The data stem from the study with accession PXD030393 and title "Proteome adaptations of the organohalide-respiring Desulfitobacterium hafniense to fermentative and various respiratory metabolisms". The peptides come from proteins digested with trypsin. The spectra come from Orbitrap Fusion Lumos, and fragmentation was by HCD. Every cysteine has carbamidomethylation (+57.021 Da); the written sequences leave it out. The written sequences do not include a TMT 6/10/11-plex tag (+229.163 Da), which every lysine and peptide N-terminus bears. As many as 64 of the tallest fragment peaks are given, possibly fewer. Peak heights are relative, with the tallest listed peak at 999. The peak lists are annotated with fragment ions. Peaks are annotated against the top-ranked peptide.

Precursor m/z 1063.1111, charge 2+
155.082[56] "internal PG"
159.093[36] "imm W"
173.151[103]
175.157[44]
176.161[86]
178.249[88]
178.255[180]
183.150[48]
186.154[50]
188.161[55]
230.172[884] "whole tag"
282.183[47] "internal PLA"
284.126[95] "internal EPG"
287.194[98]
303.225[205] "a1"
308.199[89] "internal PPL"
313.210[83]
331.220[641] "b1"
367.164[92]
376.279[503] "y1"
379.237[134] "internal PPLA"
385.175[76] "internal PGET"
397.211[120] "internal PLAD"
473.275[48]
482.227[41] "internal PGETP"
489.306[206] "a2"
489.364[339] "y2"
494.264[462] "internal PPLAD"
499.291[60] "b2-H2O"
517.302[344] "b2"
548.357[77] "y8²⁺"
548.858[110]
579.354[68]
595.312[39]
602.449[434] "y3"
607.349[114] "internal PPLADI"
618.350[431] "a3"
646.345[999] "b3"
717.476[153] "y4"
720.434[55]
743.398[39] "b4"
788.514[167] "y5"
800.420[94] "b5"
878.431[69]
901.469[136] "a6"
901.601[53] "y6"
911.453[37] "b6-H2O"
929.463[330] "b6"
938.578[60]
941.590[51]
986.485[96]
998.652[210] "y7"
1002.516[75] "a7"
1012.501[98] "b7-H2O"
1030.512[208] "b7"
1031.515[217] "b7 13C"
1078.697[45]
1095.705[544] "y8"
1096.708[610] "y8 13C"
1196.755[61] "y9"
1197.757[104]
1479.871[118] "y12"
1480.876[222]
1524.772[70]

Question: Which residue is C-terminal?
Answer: K (lysine).

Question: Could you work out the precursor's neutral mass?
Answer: 2124.208 Da; that is (m/z − 1.00728) times 2.

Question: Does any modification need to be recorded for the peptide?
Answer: No modification to report.

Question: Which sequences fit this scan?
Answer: TWEPGETPPLADILK
Probability correct: 0.99
Next best: none found

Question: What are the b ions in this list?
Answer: b1, b2, b3, b4, b5, b6 and b7.

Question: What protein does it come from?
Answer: Uncharacterized protein (Dhaf_4669, B8FXR5), residues 22 to 36.

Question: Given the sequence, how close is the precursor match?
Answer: The computed m/z is 1063.1009; the error is therefore +9.6 ppm.